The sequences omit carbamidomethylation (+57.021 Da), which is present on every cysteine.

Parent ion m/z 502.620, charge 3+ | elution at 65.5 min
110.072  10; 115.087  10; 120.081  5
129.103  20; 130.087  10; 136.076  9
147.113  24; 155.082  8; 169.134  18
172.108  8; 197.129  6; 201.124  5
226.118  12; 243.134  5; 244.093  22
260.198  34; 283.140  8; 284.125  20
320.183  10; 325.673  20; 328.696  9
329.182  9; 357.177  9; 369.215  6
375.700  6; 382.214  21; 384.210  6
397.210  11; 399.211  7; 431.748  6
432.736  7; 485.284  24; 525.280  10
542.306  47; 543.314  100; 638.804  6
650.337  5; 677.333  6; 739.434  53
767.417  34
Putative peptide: SRIQGPQPVPGEIK (secure)
Molecular formula: C66H112N20O20
Intensity explained: 73%
Bonds covered: 8 of 13
Taxon: Mus musculus
Stretches of unproven order: S1-Q4, P10-E12
Fragment assignments: 147.11 (y1) | 260.20 (y2) | 543.31 (y5) | 739.43 (y7) | 485.28 (b4) | 542.31 (b5) | 320.18 (b6++) | 767.42 (b7) | 384.21 (b7++) | 432.74 (b8++) | 129.10 (y1-H2O) | 130.09 (y1-NH3) | 525.28 (b5-NH3) | 375.70 (b7-NH3++) | 155.08 (internal-GP) | 169.13 (internal-PV-CO) | 197.13 (internal-PV) | 226.12 (internal-PQ) | 243.13 (internal-EI) | 283.14 (internal-QGP) | 284.13 (internal-PGE) | 397.21 (internal-PGEI)

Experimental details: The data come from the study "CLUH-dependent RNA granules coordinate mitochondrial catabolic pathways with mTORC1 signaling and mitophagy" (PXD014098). The analysed material came from Mus musculus. Experimental condition: material: primary hepatocytes; genotype: liver-specific Cluh knockout. Protease for the digest: trypsin. Setup: Q Exactive, HCD.